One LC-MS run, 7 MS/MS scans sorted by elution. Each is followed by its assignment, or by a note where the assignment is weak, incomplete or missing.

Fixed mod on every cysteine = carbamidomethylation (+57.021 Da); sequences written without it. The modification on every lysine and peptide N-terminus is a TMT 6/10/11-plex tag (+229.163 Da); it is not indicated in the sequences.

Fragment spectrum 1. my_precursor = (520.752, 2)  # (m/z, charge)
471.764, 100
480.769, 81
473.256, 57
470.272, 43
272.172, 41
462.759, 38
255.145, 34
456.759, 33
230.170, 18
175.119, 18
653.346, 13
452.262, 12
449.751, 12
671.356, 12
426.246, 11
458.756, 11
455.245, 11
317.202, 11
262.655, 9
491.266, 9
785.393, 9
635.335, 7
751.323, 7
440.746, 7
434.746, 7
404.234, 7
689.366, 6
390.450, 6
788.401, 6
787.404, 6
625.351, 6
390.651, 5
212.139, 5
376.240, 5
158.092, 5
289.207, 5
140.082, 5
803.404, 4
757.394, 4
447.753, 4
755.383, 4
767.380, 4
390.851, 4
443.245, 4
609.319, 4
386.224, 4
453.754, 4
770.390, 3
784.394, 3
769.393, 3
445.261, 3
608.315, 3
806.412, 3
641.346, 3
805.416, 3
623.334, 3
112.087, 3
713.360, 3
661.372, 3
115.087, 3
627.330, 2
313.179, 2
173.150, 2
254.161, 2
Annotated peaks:
ion	m/z
p-H3PO4++	471.764
b3-H3PO4+	473.256
y4+	470.272
y2+	272.172
y2-NH3+	255.145
whole tag	230.170
y1+	175.119
y4-H2O+	452.262
b5-H3PO4+	671.356
b1+	317.202
b5-H2O+	751.323
b2+	404.234
a2+	376.240
y1-NH3+	158.092
a1+	289.207
b2-H2O+	386.224
immonium R-NH3	112.087
y2-H2O+	254.161
Top hit: SSS[Phospho]PTPR [probable] or SSSPT[Phospho]PR [unlikely]
The site of the modification is ambiguous.
PTMs: phosphorylation on S3 | Formula: C37[13C]4H71N11[15N]O17P | Backbone bonds with an ion: 5 of 6 | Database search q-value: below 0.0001 | Taxon: Mus musculus | Observed mass: 1039.489 Da

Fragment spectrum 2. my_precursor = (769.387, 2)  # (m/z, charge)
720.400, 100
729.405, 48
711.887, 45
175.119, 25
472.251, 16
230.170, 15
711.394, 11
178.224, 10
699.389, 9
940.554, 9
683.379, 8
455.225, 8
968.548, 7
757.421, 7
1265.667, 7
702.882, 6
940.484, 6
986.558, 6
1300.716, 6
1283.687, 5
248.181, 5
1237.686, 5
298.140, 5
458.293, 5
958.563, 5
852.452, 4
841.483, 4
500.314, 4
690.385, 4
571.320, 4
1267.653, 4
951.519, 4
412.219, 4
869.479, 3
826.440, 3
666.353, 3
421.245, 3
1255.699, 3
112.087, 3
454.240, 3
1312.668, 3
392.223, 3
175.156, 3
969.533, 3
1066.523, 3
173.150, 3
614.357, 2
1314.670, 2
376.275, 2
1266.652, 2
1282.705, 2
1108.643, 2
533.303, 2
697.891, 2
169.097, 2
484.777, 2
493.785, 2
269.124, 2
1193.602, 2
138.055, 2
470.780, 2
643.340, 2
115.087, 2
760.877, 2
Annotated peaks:
ion	m/z
p-H3PO4++	720.400
y1+	175.119
y4+	472.251
whole tag	230.170
b4-H3PO4+	683.379
y4-NH3+	455.225
b7-H3PO4+	968.548
y7+	757.421
y9-H3PO4+	940.484
int PAE	298.140
b2+	500.314
y5+	571.320
b6-H3PO4+	869.479
y8-H3PO4+	826.440
immonium R-NH3	112.087
y4-H2O+	454.240
b7+	1066.523
b3+	614.357
b8-H3PO4++	533.303
int PA	169.097
b7-H3PO4++	484.777
p-NH3++	760.877
Top hit: NRNS[Phospho]SVVPAER [confident]
PTMs: phosphorylation on S4 | Formula: C57[13C]4H106N20[15N]O23P | Backbone bonds with an ion: 6 of 10 | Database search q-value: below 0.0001 | Taxon: Mus musculus | Observed mass: 1536.759 Da

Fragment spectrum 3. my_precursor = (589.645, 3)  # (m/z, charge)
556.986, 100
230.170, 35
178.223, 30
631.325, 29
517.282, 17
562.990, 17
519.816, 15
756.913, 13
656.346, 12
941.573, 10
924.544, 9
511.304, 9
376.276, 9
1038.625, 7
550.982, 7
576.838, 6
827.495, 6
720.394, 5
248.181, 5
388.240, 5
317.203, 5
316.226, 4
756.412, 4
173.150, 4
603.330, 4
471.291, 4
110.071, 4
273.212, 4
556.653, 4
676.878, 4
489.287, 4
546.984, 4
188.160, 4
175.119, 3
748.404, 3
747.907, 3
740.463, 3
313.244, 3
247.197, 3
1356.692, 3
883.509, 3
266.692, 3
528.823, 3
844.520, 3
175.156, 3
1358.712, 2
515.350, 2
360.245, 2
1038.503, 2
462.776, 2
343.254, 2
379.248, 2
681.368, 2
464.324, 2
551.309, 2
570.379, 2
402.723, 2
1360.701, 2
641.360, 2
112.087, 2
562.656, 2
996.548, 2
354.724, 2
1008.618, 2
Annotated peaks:
ion	m/z
p-H3PO4+++	556.986
whole tag	230.170
b4+	631.325
b3+	517.282
y8-H3PO4++	519.816
y7-H3PO4+	941.573
y1+	376.276
y8-H3PO4+	1038.625
y9-H3PO4++	576.838
b2+	388.240
b1+	317.203
y3++	316.226
a4+	603.330
y7-H3PO4++	471.291
y11-H3PO4++	676.878
a3+	489.287
y2++	266.692
y6-H3PO4+	844.520
y2-NH3+	515.350
a2+	360.245
b9-H3PO4+	1038.503
y5-H3PO4++	379.248
y10-H3PO4++	641.360
immonium R-NH3	112.087
Top hit: SAENPPSGS[Phospho]VRK [probable] or SAENPPS[Phospho]GSVRK [unlikely]
The site of the modification is ambiguous.
PTMs: phosphorylation on S9 | Formula: C66[13C]8H126N19[15N]2O26P | Backbone bonds with an ion: 7 of 11 | Taxon: Mus musculus | Observed mass: 1765.913 Da

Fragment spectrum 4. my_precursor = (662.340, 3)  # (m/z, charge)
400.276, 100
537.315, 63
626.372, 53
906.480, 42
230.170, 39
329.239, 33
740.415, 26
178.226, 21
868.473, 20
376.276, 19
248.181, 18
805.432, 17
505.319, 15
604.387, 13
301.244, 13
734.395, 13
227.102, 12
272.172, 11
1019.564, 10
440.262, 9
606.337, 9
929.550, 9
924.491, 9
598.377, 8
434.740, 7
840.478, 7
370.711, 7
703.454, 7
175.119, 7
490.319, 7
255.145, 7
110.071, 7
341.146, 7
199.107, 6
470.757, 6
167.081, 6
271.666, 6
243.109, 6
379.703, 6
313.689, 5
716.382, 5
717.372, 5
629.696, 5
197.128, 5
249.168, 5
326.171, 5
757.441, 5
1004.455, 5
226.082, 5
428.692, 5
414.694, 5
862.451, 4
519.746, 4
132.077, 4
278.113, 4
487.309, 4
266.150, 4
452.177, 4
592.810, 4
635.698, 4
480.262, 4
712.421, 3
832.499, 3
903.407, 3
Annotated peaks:
ion	m/z
b2+	400.276
y5+	537.315
b4+	626.372
y9-H3PO4+	906.480
whole tag	230.170
b1+	329.239
b5+	740.415
b6+	868.473
y8-H3PO4+	805.432
a1+	301.244
y7-H3PO4+	734.395
int PE	227.102
y2+	272.172
y10-H3PO4+	1019.564
y4+	440.262
y6-H3PO4+	606.337
a4+	598.377
a6+	840.478
y1+	175.119
y2-NH3+	255.145
int PEN	341.146
int PE-CO	199.107
int NQ	243.109
y9+	1004.455
int PPA	266.150
a5+	712.421
y8+	903.407
Top hit: VAPENQLTAQS[Phospho]PPAPR [confident]
PTMs: phosphorylation on S11 | Formula: C80[13C]4H139N23[15N]O29P | Backbone bonds with an ion: 11 of 15 | Taxon: Mus musculus | Observed mass: 1983.998 Da

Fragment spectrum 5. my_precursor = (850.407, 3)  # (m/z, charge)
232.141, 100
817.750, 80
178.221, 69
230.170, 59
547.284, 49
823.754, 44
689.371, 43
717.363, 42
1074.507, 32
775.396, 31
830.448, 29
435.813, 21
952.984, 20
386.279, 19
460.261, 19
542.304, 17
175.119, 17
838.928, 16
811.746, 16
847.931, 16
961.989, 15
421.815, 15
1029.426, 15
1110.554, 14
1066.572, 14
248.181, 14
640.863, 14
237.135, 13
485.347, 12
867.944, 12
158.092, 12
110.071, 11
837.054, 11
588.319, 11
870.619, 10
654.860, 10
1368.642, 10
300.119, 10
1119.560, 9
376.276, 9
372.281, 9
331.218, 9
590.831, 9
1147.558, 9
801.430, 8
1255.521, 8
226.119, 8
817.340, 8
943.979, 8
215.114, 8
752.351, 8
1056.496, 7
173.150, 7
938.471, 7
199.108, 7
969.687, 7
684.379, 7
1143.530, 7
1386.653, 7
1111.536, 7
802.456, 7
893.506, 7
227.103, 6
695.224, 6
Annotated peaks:
ion	m/z
y2+	232.141
p-H3PO4+++	817.750
whole tag	230.170
y5+	547.284
b10-H3PO4++	689.371
b4+	717.363
y10+	1074.507
y7+	775.396
b5+	830.448
b15-H3PO4++	952.984
b2+	460.261
b7++	542.304
y1+	175.119
b13-H3PO4++	838.928
b18-H3PO4++	1110.554
b7-NH3+	1066.572
y16-H3PO4++	867.944
y1-NH3+	158.092
b3+	588.319
b9++	654.860
y13-H3PO4+	1368.642
int PSD	300.119
b1+	331.218
b8++	590.831
int PQ	226.119
y2-NH3+	215.114
y10-H2O+	1056.496
y11-H3PO4+	1143.530
a5+	802.456
Top hit: TEQELPRPQS[Phospho]PSDLDSLDGR [confident]
PTMs: phosphorylation on S10 | Formula: C100[13C]4H171N29[15N]O42P | Backbone bonds with an ion: 13 of 19 | Taxon: Mus musculus | Observed mass: 2548.199 Da

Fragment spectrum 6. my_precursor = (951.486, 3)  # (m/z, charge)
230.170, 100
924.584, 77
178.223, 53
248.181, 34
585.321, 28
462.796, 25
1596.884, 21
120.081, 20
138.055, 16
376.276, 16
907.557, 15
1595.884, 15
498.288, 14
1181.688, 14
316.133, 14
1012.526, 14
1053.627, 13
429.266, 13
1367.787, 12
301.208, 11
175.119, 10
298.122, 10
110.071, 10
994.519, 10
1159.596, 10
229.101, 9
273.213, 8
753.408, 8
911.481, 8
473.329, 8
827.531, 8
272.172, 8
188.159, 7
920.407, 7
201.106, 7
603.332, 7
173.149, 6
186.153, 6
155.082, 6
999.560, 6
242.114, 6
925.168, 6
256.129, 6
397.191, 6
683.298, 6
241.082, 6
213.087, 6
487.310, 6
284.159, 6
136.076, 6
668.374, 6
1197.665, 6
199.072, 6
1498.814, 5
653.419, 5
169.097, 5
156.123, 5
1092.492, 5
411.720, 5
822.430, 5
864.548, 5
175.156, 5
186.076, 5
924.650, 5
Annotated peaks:
ion	m/z
whole tag	230.170
y6+	924.584
b4-H3PO4+	585.321
y6++	462.796
y12+ 13C	1596.884
immonium F	120.081
y6-NH3+	907.557
y12+	1595.884
b3-H3PO4+	498.288
y8+	1181.688
int PMS	316.133
b9-H3PO4+	1012.526
y7+	1053.627
b2+	429.266
y10+	1367.787
b1+	301.208
y1+	175.119
int PMS-H2O	298.122
b10-H3PO4+	1159.596
int PM	229.101
a1+	273.213
b6-H3PO4+	753.408
b8-H3PO4+	911.481
y5+	827.531
y2+	272.172
b7-H2O+	920.407
int PM-CO	201.106
int SPA	256.129
b4+	683.298
y11+	1498.814
int PPTK	653.419
int PA	169.097
b9-H2O+	1092.492
Top hit: AQS[Phospho]SPASATFPMSVQEPPTKPR [possible] or AQSS[Phospho]PASATFPMSVQEPPTKPR [possible]
The site of the modification is ambiguous.
Taxon: Mus musculus | Observed mass: 2851.436 Da

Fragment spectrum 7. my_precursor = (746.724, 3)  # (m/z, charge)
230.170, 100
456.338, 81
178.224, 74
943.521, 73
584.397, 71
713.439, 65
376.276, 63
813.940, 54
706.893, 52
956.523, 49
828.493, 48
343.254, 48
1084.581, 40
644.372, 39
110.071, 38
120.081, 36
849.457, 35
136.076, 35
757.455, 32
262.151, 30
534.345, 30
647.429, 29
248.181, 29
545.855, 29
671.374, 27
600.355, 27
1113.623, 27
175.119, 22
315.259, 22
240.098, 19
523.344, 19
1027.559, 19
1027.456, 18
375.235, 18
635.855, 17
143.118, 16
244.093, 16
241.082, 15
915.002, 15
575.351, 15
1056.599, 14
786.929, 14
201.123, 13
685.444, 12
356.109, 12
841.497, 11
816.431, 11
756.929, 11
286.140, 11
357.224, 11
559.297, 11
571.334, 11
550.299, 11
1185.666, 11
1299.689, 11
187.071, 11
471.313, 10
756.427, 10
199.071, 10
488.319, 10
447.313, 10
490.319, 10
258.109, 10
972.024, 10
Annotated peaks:
ion	m/z
whole tag	230.170
b2+	456.338
y9-H3PO4+	943.521
b3+	584.397
b4+	713.439
b6+	956.523
y8-H3PO4+	828.493
b1+	343.254
b8+	1084.581
y6-H3PO4+	644.372
y7-H3PO4+	757.455
y2+	262.151
y11-H3PO4+	1113.623
y1+	175.119
a1+	315.259
int QE-H2O	240.098
b7+	1027.559
y3+	375.235
int QD	244.093
y5+	575.351
y10-H3PO4+	1056.599
int SI	201.123
a4+	685.444
b5+	841.497
int GLD	286.140
y3-H2O+	357.224
y13-H3PO4+	1299.689
int DA	187.071
y4+	488.319
int QE	258.109
Top hit: IIQEQDAGLDALS[Phospho]SIISR [probable] or IIQEQDAGLDALSS[Phospho]IISR [unlikely]
The site of the modification is ambiguous.
PTMs: phosphorylation on S13 | Formula: C90[13C]4H162N24[15N]O35P | Backbone bonds with an ion: 13 of 17 | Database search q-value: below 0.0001 | Taxon: Mus musculus | Observed mass: 2237.150 Da

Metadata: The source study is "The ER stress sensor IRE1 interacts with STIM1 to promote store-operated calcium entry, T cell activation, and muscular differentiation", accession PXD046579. Sample organism: Mus musculus. Conditions of this sample: strain: mouse embryonic fibroblasts; material: cells; medium: 25 mM glucose medium; extract: Fe-NTA phosphopeptide enrichment; mixed genotypes: IRE1 knockout and IRE1 knockout with IRE1-HA re-expression. enzyme=trypsin. Instrument = Orbitrap Fusion Lumos; fragmentation = HCD.